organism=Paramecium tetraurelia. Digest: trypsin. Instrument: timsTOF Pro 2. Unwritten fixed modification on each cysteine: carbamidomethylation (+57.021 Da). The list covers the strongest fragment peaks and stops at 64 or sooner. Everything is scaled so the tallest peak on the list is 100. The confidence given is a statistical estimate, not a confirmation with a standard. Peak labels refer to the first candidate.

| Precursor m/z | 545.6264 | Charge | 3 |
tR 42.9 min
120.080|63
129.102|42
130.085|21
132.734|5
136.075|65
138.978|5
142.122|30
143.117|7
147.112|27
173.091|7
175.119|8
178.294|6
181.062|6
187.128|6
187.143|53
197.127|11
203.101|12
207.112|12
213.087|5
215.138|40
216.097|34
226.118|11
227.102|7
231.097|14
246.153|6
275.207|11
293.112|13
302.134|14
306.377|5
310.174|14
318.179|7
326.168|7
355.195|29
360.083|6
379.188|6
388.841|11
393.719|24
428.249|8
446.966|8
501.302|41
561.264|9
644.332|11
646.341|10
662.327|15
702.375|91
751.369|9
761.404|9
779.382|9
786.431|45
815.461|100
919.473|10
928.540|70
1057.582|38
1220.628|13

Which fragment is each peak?
129.102 [y_1-18] | 130.085 [y_1-17] | 136.075 [Y immonium] | 147.112 [y_1] | 187.143 [a_2] | 197.127 [b_2-18] | 203.101 [internal TE-28] | 213.087 [internal TE-18] | 215.138 [b_2] | 227.102 [internal PE] | 231.097 [internal TE] | 275.207 [y_2] | 293.112 [internal YE] | 302.134 [internal TEA] | 326.168 [b_3-18] | 355.195 [internal PEK] | 428.249 [internal ILSN] | 501.302 [y_4] | 646.341 [y_11^2+] | 702.375 [y_6] | 815.461 [y_7] | 928.540 [y_8] | 1057.582 [y_9]

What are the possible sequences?
LTEAYEILSNPEKK
Match probability: 99%
Next best: none

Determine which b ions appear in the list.
b2.